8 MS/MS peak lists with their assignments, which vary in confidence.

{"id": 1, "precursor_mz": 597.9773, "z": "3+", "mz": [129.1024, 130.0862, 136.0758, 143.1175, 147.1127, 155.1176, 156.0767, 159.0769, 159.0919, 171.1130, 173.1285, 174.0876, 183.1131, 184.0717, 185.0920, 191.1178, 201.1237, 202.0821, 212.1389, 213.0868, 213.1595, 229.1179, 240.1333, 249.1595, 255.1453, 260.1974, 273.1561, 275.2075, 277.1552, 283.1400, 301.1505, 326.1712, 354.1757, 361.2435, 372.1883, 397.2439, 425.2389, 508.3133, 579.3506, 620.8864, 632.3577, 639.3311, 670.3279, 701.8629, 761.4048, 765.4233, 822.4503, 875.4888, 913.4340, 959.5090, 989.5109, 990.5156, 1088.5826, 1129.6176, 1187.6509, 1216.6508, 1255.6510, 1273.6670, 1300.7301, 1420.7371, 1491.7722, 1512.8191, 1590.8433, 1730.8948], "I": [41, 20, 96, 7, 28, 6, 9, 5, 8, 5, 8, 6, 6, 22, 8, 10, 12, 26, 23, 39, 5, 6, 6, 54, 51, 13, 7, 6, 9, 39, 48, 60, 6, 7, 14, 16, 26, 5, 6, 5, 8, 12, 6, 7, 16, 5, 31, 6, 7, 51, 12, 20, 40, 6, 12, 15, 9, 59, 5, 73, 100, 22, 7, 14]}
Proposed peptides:
1. [Carbamyl]-GTVAFGSGLHGWAFTLK (good, 85%)
Source protein: Tr-type G domain-containing protein (NEMVEDRAFT_v1g162182, A7RSB9)
Position in protein: 199-215
Fragment annotation:
ion	m/z
y_1-H2O	129.1024
y_1-NH3	130.0862
VA-CO internal	143.1175
y_1	147.1127
immonium W	159.0919
VA internal	171.1130
TV-CO internal	173.1285
a_2	174.0876
TV-H2O internal	183.1131
b_2-H2O	184.0717
TV internal	201.1237
b_2	202.0821
y_2	260.1974
a_3	273.1561
b_3-H2O	283.1400
b_3	301.1505
b_4-H2O	354.1757
y_3	361.2435
b_4	372.1883
y_4	508.3133
y_5	579.3506
y_13-H2O++	701.8629
y_6	765.4233
y_7	822.4503
y_8	959.5090
y_10	1129.6176
y_11	1216.6508
y_12-H2O	1255.6510
y_12	1273.6670
y_13	1420.7371
y_14	1491.7722
y_15	1590.8433

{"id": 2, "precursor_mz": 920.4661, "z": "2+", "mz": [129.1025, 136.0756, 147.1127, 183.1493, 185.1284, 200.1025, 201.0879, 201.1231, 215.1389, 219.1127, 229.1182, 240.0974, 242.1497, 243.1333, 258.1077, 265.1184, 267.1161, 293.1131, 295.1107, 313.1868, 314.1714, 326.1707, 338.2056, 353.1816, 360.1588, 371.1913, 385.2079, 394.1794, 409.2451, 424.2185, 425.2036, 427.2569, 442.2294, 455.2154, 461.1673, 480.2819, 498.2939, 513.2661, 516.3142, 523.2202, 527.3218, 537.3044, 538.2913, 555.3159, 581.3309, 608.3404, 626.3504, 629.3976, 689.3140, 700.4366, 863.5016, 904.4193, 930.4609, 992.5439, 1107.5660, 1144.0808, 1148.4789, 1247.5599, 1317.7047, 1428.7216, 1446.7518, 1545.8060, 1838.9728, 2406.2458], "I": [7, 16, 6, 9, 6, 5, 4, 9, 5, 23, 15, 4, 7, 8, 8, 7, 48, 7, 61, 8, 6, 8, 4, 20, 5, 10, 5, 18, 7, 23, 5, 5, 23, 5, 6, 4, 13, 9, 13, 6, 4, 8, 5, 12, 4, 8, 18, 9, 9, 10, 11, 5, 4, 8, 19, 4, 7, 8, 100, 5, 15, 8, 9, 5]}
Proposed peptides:
1. YMVEPIDEYAIQQLK (firm, 99%)
Specificity: one end was not made by the enzyme
Fragment annotation:
ion	m/z
y_1-H2O	129.1025
immonium Y	136.0756
y_1	147.1127
AI internal	185.1284
VE-CO internal	201.1231
VE internal	229.1182
IQ internal	242.1497
EY-CO internal	265.1184
a_2	267.1161
EY internal	293.1131
b_2	295.1107
AIQ internal	313.1868
VEP internal	326.1707
MVE internal	360.1588
b_3	394.1794
EPID internal	455.2154
y_4	516.3142
b_4	523.2202
y_5	629.3976
PIDEYA internal	689.3140
y_6	700.4366
y_7	863.5016
y_8	992.5439
y_9	1107.5660
y_11	1317.7047
y_12-H2O	1428.7216
y_12	1446.7518
y_13	1545.8060

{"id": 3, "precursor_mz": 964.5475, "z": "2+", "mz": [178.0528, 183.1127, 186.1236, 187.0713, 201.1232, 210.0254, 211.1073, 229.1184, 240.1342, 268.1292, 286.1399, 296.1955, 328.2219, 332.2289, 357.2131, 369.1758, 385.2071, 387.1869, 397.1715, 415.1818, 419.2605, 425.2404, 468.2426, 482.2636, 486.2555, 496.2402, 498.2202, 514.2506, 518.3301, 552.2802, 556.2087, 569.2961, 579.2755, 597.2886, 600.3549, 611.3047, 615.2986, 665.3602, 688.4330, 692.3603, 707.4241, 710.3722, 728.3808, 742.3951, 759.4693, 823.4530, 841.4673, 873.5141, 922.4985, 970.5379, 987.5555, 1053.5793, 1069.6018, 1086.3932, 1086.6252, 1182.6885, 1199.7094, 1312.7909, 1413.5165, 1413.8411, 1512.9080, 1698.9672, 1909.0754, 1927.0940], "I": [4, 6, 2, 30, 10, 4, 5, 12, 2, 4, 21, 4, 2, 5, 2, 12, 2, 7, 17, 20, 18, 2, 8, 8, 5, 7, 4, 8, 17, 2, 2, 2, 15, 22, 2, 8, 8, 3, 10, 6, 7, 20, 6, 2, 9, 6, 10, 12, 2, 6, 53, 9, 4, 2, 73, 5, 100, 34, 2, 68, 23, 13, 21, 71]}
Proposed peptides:
1. EVGEVTILVNNAGIVSGKK isolated at M+1 (firm, 99%)
Fragment annotation:
ion	m/z
GK internal	186.1236
GE internal	187.0713
a_2	201.1232
b_2-H2O	211.1073
b_2	229.1184
b_3-H2O	268.1292
b_3	286.1399
TIL internal	328.2219
y_3	332.2289
GIVS internal	357.2131
VGEV internal	385.2071
a_4	387.1869
b_4-H2O	397.1715
b_4	415.1818
y_4	419.2605
a_5	486.2555
b_5-H2O	496.2402
b_5	514.2506
y_5	518.3301
b_6-H2O	597.2886
y_12++	600.3549
b_6	615.2986
y_7	688.4330
y_14++	707.4241
b_7-H2O	710.3722
b_7	728.3808
y_8	759.4693
b_8-H2O	823.4530
b_8	841.4673
y_9	873.5141
y_10-NH3	970.5379
y_10	987.5555
y_11-NH3	1069.6018
y_11	1086.6252
y_12-NH3	1182.6885
y_12	1199.7094
y_13	1312.7909
y_14	1413.8411
y_15	1512.9080
y_17	1698.9672
parent	1927.0940

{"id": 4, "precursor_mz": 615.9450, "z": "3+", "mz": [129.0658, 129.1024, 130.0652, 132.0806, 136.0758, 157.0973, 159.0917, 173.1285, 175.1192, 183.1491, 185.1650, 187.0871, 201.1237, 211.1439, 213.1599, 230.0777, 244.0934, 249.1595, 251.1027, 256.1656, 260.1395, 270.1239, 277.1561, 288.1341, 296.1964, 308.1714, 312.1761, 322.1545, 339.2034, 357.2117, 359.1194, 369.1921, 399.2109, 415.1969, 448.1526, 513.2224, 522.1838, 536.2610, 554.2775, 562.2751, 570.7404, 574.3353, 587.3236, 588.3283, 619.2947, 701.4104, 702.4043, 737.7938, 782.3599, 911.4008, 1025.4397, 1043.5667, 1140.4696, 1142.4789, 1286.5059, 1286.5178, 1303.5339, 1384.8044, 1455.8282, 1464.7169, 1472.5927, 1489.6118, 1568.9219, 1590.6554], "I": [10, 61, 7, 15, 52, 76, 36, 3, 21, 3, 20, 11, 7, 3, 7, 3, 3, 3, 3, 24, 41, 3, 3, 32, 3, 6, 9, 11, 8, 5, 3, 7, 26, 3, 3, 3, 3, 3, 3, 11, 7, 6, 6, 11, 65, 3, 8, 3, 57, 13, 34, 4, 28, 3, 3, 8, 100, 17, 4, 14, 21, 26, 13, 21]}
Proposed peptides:
1. [Carbamyl]-LVTWYDNEYGYSHR (good, 85%)
Source protein: Glyceraldehyde-3-phosphate dehydrogenase (NEMVEDRAFT_v1g243086, A7S5Y2)
Position in protein: 309-322
Fragment annotation:
ion	m/z
a_1	129.1024
immonium Y	136.0758
b_1	157.0973
immonium W	159.0917
VT-CO internal	173.1285
y_1	175.1192
VT internal	201.1237
DN internal	230.0777
NE internal	244.0934
YS internal	251.1027
b_2	256.1656
TW-CO internal	260.1395
TW-H2O internal	270.1239
TW internal	288.1341
y_2	312.1761
b_3-H2O	339.2034
b_3	357.2117
DNE internal	359.1194
y_3	399.2109
y_8++	513.2224
YDNE internal	522.1838
y_4	562.2751
y_9++	570.7404
y_5	619.2947
y_6	782.3599
y_7	911.4008
y_8	1025.4397
y_9	1140.4696
y_10-NH3	1286.5059
y_10	1303.5339
y_11-NH3	1472.5927
y_11	1489.6118
y_12	1590.6554

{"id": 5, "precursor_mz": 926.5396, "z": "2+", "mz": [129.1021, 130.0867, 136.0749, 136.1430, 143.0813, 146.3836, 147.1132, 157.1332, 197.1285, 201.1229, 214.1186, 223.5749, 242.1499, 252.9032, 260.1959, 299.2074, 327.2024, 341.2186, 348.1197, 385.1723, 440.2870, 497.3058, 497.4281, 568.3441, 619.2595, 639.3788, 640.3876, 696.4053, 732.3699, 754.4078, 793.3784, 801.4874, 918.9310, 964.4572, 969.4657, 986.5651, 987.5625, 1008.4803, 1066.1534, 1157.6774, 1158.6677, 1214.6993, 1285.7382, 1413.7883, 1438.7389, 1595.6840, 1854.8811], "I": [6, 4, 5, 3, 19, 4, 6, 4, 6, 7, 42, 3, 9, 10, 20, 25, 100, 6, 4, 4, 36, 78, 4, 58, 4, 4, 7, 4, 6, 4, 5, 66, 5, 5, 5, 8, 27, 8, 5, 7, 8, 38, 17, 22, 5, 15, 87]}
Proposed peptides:
1. [Carbamyl]-VAILGAAGGIGQPMSLLLK (good, 90%)
Source protein: Malate dehydrogenase (NEMVEDRAFT_v1g248519, A7T1J0)
Position in protein: 32-50
Fragment annotation:
ion	m/z
y_1-H2O	129.1021
y_1-NH3	130.0867
b_1	143.0813
y_1	147.1132
SL internal	201.1229
b_2	214.1186
LGA internal	242.1499
y_2	260.1959
a_3	299.2074
b_3	327.2024
b_4	440.2870
b_5	497.3058
b_6	568.3441
b_7	639.3788
b_8	696.4053
y_7	801.4874
y_9	986.5651

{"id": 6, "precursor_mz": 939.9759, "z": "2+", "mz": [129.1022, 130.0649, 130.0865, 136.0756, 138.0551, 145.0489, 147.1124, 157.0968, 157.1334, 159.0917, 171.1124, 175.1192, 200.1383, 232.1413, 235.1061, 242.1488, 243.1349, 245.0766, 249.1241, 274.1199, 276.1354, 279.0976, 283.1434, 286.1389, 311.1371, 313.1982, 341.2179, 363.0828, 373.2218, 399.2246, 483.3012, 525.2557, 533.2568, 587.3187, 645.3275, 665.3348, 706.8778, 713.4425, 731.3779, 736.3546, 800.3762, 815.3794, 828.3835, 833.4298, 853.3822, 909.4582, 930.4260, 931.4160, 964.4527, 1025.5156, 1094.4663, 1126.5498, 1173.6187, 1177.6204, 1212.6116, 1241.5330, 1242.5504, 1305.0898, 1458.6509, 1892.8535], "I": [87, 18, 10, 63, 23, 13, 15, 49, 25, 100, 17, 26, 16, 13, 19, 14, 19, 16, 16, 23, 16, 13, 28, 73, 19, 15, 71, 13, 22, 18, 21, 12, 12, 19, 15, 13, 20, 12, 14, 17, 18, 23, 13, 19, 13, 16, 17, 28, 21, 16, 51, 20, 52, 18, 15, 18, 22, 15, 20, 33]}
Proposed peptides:
1. [Carbamyl]-IEIC[Carbamidomethyl]FPAEYPFKPPK (fair, 80%)
Fragment annotation:
ion	m/z
a_1	129.1022
y_1-NH3	130.0865
immonium Y	136.0756
y_1	147.1124
b_1	157.0968
b_2	286.1389
y_3	341.2179
PFK internal	373.2218
b_3	399.2246
y_10++	587.3187
y_10	1173.6187

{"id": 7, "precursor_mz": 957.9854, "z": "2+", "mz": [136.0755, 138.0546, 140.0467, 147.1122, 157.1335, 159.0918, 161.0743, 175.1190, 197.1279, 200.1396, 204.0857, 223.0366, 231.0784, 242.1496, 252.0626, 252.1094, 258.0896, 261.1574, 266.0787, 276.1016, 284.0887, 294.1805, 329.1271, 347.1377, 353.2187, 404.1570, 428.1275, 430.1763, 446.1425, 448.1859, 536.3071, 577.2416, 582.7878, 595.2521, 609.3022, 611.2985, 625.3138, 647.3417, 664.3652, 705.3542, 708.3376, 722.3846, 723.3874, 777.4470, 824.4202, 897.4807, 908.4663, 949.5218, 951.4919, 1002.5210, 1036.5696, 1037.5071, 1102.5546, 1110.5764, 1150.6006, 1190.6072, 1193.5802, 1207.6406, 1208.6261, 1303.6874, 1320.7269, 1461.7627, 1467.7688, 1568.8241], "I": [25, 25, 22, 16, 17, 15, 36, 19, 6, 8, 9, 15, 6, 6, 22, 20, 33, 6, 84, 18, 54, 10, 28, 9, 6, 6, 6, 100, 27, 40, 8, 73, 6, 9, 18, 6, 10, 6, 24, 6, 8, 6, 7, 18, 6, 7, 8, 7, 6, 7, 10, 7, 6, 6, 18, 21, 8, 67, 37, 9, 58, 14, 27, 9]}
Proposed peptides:
1. [Carbamidomethyl]-MSATFIGNSTAIQELFK (fair, 65%)
2. M[Carbamidomethyl]SATFIGNSTAIQELFK (speculative, 5%)
Fragment annotation (top candidate):
ion	m/z
y_1	147.1122
a_1	161.0743
IQ internal	242.1496
b_2-H2O	258.0896
FI internal	261.1574
b_2	276.1016
y_2	294.1805
b_3-H2O	329.1271
b_3	347.1377
b_4-H2O	430.1763
b_4	448.1859
y_4	536.3071
b_5-H2O	577.2416
b_5	595.2521
y_5-NH3	647.3417
y_5	664.3652
b_6	708.3376
y_6	777.4470
y_8	949.5218
y_9	1036.5696
y_10	1150.6006
y_11-NH3	1190.6072
y_11	1207.6406
y_12-NH3	1303.6874
y_12	1320.7269
y_13	1467.7688
y_14	1568.8241

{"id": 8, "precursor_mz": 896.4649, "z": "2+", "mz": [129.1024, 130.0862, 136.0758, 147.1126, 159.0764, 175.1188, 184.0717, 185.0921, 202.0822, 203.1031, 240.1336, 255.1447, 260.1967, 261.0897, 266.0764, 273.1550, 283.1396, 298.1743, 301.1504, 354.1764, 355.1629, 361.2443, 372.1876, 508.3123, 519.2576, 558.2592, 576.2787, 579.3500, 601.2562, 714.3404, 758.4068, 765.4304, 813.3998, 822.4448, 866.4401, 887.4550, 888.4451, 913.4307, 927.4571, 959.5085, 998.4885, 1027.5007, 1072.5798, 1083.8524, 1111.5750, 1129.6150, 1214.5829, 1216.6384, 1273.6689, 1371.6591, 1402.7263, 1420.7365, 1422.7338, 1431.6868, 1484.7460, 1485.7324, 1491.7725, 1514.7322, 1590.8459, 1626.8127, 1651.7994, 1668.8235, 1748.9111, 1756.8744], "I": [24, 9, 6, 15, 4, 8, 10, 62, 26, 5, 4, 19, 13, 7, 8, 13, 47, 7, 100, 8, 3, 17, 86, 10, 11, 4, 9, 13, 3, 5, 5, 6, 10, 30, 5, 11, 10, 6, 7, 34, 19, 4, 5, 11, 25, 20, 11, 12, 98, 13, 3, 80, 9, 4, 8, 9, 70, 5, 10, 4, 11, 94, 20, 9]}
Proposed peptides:
1. [Carbamyl]-GTVAFGSGLHGWAFTLK (good, 85%)
Source protein: Tr-type G domain-containing protein (NEMVEDRAFT_v1g162182, A7RSB9)
Position in protein: 199-215
Fragment annotation:
ion	m/z
y_1-H2O	129.1024
y_1-NH3	130.0862
y_1	147.1126
b_2-H2O	184.0717
b_2	202.0822
y_2	260.1967
a_3	273.1550
b_3-H2O	283.1396
b_3	301.1504
b_4-H2O	354.1764
y_3	361.2443
b_4	372.1876
y_4	508.3123
b_5	519.2576
b_6	576.2787
y_5	579.3500
y_6	765.4304
y_7	822.4448
parent-H2O++	887.4550
y_8	959.5085
b_11	1027.5007
y_10	1129.6150
y_11	1216.6384
y_12	1273.6689
y_13-H2O	1402.7263
y_13	1420.7365
b_14	1431.6868
y_14	1491.7725
y_15	1590.8459

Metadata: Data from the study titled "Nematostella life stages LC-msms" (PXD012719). Material from Nematostella vectensis was analysed. Digestion protease: trypsin. For these measurements the instrument was Q Exactive. These are deconvoluted peaks, so an ion of higher charge, the precursor included, can appear at its 1+ m/z.